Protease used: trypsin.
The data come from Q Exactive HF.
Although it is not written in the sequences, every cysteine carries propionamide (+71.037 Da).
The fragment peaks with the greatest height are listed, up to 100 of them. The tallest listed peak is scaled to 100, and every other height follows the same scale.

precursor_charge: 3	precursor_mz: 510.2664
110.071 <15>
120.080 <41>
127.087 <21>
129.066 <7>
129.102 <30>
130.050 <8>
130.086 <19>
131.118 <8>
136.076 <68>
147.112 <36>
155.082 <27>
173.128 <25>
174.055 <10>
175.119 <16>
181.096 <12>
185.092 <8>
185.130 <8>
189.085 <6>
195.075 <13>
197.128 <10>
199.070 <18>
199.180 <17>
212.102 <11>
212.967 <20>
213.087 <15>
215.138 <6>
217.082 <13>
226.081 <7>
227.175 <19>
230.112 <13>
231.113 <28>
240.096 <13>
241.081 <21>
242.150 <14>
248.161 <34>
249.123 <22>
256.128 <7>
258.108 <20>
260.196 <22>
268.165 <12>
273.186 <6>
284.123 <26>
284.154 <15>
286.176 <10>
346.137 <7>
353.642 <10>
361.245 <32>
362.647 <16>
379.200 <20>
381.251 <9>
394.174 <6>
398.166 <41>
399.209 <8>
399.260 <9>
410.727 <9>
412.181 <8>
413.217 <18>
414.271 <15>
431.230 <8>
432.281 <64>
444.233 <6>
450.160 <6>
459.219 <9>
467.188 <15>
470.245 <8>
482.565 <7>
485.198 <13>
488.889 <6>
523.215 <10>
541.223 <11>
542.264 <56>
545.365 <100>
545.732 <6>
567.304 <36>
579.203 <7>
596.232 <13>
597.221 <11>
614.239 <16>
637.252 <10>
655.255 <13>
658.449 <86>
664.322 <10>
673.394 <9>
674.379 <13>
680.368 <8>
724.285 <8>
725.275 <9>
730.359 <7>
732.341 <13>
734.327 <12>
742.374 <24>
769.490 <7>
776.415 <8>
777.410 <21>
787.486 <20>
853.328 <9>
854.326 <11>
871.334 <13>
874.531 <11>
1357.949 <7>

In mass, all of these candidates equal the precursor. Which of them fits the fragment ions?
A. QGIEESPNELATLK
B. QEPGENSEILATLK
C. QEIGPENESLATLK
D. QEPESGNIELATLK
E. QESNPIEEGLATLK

Candidate B. The b and y ions that match come to 6 for A, 13 for B, 7 for C, 8 for D and 7 for E.

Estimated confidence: confident
Labelled peaks:
129.102,y1-18
130.086,y1-17
147.112,y1
230.112,a2
240.096,b2-18
241.081,b2-17
258.108,b2
260.196,y2
268.165,internal LAT-18
273.186,y5^2
284.123,internal EPG
286.176,internal LAT
361.245,y3
394.174,b4-18
398.166,internal PGEN
399.260,internal ILAT
412.181,b4
414.271,y4-18
432.281,y4
485.198,internal PGENS
523.215,b5-18
541.223,b5
545.365,y5
614.239,internal PGENSE
637.252,b6-18
658.449,y6
724.285,b7-18
725.275,b7-17
769.490,y7-18
787.486,y7
853.328,b8-18
854.326,b8-17
871.334,b8
874.531,y8